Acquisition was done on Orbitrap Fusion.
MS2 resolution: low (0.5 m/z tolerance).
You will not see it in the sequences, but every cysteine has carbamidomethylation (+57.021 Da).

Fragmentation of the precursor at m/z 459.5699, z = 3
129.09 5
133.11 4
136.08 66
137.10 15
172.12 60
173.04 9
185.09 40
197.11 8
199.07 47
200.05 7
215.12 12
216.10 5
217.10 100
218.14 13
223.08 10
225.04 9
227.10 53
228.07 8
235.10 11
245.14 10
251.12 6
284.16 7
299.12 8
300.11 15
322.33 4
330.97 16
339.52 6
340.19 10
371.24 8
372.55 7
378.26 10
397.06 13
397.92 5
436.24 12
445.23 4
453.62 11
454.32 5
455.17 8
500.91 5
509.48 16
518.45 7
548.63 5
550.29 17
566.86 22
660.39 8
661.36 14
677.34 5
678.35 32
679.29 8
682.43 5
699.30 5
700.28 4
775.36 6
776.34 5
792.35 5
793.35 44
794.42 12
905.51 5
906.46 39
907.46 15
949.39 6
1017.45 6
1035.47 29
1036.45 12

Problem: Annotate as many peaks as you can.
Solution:
- y1, 185.09
- y2, 300.11
- y3, 436.24
- y4, 550.29
- y5, 678.35
- y6, 793.35
- y6++, 397.06
- y7, 906.46
- y8, 1035.47
- y8++, 518.45
- y9++, 566.86
- y9+++, 378.26
- b2, 245.14
- b6, 699.30
- y5-NH3, 661.36
- y6-H2O, 775.36
- y8-H2O, 1017.45
- y8-H2O++, 509.48
- a2, 217.10
- b2-H2O or y5+++, 227.10
- y5 isotope, 679.29
- y6 isotope, 794.42
- y7 isotope, 907.46
- y8 isotope, 1036.45

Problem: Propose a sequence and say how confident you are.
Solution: MLPEIDQNK[Label:13C(6)15N(2)]DR[Label:13C(6)15N(4)]
Reliability: 99%

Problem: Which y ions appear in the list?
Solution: y1, y2, y3, y4, y5, y6, y7, y8 and y9.

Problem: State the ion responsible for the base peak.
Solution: The annotation at m/z 217.10 is a2, which stands for the first 2 residues (ML), charge 1+, minus CO.

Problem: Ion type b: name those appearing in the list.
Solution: b2 and b6.

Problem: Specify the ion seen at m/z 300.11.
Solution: mz=300.11; ion=y2; description=the last 2 residues (DR), charge 1+